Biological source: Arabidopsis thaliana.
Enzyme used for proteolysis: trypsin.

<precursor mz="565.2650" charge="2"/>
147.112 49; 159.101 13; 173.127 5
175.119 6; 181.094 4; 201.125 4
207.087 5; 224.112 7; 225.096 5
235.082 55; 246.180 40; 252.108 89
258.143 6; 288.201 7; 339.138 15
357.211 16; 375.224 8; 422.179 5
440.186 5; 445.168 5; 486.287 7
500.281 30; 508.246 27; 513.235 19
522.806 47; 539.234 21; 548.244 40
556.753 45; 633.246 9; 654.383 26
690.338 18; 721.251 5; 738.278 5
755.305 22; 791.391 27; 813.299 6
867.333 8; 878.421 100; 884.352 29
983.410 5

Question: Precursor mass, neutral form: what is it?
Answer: 1128.515 Da; that is (m/z − 1.00728) times 2.

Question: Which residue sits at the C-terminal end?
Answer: Residue: lysine (K).

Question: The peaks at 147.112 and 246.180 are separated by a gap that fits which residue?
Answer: The observed gap, 99.068, agrees with the residue mass of valine (V), 99.068.

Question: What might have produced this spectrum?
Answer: NHSTWEEVK (0.99)

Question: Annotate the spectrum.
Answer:
147.112	y1
207.087	int HS-H2O
224.112	a2
225.096	int HS
235.082	b2-NH3
246.180	y2
252.108	b2
339.138	b3
357.211	y3-H2O
375.224	y3
422.179	b4-H2O
440.186	b4
445.168	int WEE
508.246	y8++
556.753	precursor-NH3++
690.338	y5
738.278	b6-NH3
755.305	b6
791.391	y6
867.333	b7-NH3
878.421	y7
884.352	b7
983.410	b8

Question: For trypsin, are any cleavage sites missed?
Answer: None present.

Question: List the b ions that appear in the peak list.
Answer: b2, b3, b4, b6, b7 and b8.

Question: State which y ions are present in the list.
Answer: y1, y2, y3, y5, y6, y7 and y8.